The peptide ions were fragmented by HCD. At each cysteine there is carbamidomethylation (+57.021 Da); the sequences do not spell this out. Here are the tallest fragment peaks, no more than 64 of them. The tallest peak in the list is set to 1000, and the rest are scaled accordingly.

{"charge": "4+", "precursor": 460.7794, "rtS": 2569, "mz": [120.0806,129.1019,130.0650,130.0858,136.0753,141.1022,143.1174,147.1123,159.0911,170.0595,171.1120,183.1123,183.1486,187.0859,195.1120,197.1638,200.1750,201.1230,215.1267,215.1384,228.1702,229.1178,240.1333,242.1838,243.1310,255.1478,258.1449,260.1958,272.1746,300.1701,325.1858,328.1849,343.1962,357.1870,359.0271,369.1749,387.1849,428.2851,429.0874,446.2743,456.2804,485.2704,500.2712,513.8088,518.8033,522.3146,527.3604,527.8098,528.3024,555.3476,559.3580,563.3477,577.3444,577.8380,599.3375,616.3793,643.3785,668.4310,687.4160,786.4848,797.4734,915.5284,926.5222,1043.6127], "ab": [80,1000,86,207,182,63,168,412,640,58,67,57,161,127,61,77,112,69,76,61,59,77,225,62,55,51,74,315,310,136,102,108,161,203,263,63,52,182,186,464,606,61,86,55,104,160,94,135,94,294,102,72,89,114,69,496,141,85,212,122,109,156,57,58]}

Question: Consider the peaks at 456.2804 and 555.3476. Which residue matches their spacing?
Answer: The match is valine (V): gap 99.0672, residue mass 99.0684.

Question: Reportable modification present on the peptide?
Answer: No, nothing to report.

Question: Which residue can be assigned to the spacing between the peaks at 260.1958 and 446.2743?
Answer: With a residue mass of 186.0793, tryptophan (W) matches the gap of 186.0785.

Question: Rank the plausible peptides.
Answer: KVDLVLEKEVAGLWIK
Posterior probability: 99%

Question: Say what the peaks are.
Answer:
- 129.1019: y1-H2O
- 159.0911: immonium W
- 456.2804: b4
- 616.3793: y5
- 446.2743: y3
- 147.1123: y1
- 260.1958: y2
- 272.1746: int(LW-CO)
- 555.3476: b5
- 240.1333: int(EK-H2O)
- 687.4160: y6
- 130.0858: y1-NH3
- 428.2851: a4
- 143.1174: int(VA-CO)
- 343.1962: b3
- 522.3146: y9++
- 915.5284: y8
- 643.3785: y11++
- 300.1701: int(LW)
- 527.8098: b9++
- 786.4848: y7
- 200.1750: a2
- 797.4734: b7
- 328.1849: int(VDL)
- 518.8033: b9-H2O++
- 559.3580: y4
- 325.1858: b3-H2O
- 577.3444: b10++
- 500.2712: int(LEKE)
- 668.4310: b6
- 229.1178: int(DL)
- 215.1267: y3-NH3++
- 258.1449: int(EK)
- 201.1230: int(DL-CO)
- 171.1120: int(VA)
- 369.1749: int(EKE-H2O)
- 242.1838: y2-H2O
- 215.1384: int(LE-CO)
- 228.1702: b2
- 1043.6127: y9
- 243.1310: int(LE)
- 387.1849: int(EKE)

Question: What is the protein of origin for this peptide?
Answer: Ganglioside GM2 activator (GM2A, P17900), residues 81 to 96.